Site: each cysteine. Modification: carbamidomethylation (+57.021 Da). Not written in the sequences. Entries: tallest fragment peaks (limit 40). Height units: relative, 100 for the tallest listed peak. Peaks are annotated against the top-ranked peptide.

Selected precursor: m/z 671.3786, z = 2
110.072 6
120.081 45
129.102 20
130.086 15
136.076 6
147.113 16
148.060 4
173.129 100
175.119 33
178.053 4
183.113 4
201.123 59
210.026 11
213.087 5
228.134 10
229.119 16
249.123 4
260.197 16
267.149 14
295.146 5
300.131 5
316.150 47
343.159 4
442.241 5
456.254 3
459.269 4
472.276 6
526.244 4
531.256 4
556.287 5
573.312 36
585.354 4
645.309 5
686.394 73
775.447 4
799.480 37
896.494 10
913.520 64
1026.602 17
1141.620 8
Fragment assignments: 175.12 = y1, 459.27 = y4, 573.31 = y5, 686.39 = y6, 799.48 = y7, 913.52 = y8, 1026.60 = y9, 1141.62 = y10, 201.12 = b2, 316.15 = b3, 442.24 = y4-NH3, 556.29 = y5-NH3, 896.49 = y8-NH3, 183.11 = b2-H2O, 526.24 = b5-NH3, 173.13 = a2, 228.13 = int. LN, 229.12 = int. LD, 300.13 = int. NNA, 343.16 = int. DLN
Top hit: SLDLNLLNNAVR (prob. 99%)
Mods: none; Chemical formula: C57H100N18O19; Intensity explained: 73%; Bonds covered: 8 of 11; Protein match: Nuclear pore complex protein Nup160 (Nup160, Q9Z0W3); Organism: Mus musculus

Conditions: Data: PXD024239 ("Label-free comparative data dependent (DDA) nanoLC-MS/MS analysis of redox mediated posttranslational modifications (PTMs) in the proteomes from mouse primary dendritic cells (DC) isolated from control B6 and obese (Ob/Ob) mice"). The sample was prepared from Mus musculus. The study asks whether obesity and type 2 diabetes-like metabolic conditions increase glycation, glycoxidation and carbonylation of proteins in antigen presenting cells. Dendritic cells were isolated from leptin-deficient Ob/Ob mice and age-matched C57BL/6 controls in biological triplicates, and label-free bottom-up proteomics mapped redox-mediated post-translational modifications. Proteins were cut into peptides with trypsin. These spectra were measured on Q Exactive HF.